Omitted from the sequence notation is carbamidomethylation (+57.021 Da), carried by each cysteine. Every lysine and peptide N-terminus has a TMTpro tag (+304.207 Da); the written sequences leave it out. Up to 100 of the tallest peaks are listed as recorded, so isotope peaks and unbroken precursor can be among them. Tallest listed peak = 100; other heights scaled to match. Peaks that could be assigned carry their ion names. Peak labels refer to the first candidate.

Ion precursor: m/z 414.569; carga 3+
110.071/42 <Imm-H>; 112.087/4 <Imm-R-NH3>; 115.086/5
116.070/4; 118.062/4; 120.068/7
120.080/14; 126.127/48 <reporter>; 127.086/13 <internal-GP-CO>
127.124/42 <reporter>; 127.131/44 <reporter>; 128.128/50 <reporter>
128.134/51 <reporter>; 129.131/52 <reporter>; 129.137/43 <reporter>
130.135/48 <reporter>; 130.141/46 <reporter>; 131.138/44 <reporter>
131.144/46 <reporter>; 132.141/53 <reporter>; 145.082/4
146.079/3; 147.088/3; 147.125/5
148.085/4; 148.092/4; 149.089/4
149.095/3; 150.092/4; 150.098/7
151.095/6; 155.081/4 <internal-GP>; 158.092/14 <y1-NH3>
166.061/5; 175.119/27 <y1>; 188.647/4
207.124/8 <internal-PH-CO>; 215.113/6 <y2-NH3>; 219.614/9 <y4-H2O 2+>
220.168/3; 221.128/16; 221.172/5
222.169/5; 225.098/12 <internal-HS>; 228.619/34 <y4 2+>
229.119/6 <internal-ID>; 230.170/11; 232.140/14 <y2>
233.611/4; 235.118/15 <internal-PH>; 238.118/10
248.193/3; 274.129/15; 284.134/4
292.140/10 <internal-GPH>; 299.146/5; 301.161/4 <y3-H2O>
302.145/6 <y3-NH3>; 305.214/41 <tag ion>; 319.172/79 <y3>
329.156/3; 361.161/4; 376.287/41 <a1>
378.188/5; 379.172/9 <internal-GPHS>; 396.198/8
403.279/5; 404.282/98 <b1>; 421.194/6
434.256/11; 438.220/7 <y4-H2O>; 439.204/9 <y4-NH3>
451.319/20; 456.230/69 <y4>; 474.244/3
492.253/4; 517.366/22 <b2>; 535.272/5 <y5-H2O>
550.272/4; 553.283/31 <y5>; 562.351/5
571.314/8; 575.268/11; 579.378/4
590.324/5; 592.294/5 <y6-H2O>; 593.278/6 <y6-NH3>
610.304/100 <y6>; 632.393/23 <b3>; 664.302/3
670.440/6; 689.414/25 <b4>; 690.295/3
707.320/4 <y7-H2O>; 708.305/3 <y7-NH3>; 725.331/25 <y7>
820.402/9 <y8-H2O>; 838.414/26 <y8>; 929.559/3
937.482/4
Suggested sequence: VIDGPHSGR 99%
Chemical formula: C47[13C]7H89N15[15N]2O16
Explained intensity: 83%
Backbone bonds with an ion: 8 of 8
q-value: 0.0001
Source protein: Transcription elongation factor SPT5 (Supt5h, O55201)
Position in protein: 600-608
Neutral mass: 1240.685 Da
Order not shown by the fragments: none

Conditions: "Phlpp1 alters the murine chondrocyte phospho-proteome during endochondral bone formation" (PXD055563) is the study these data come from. The sample is from Mus musculus. Experimental condition: material: chondrocytes; extract: total protein (unenriched); fraction: 12. Peptides were generated by digestion with trypsin. For these measurements the instrument was Orbitrap Fusion Lumos.